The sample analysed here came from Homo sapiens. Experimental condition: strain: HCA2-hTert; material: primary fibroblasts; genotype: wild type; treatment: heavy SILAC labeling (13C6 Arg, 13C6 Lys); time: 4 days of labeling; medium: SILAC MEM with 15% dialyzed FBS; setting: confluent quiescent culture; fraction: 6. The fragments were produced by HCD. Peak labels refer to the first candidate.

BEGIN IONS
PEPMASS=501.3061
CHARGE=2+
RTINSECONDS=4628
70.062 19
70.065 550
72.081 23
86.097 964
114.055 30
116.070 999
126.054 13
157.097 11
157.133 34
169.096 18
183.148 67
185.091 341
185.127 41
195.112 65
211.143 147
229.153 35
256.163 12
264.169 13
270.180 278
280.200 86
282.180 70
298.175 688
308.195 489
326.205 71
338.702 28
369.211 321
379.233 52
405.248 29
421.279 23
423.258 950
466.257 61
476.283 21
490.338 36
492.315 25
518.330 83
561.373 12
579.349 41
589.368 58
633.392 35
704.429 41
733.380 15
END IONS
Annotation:
* 116.07 = y1
* 86.10 = immonium L/I
* 423.26 = y4
* 298.18 = b3
* 70.07 = immonium P
* 308.20 = y3-H2O
* 185.09 = b2
* 369.21 = b4
* 270.18 = a3
* 211.14 = y2-H2O
* 518.33 = internal PLPPL
* 326.21 = y3
* 282.18 = internal LAP
* 195.11 = internal PP
* 466.26 = b5
* 379.23 = internal APLP
* 185.13 = internal AL
* 579.35 = b6
* 704.43 = y7
* 633.39 = y6
* 229.15 = y2
* 157.13 = internal AL-CO
* 114.06 = b1
* 405.25 = y4-H2O
* 421.28 = internal LPPL
* 169.10 = internal AP
* 256.16 = internal ALA
* 157.10 = a2
Putative peptide: [Acetyl]-AALAPLPPLP, 0.99
Modified residues: acetylation on the N-terminus | Formula: C49H80N10O12 | Calculated monoisotopic mass: 1000.5957 Da | Precursor error: +1.9 ppm | Source protein: Vacuolar protein sorting-associated protein VTA1 homolog (VTA1, Q9NP79) | Precursor neutral mass: 1000.598 Da | Residues the ladder does not order: none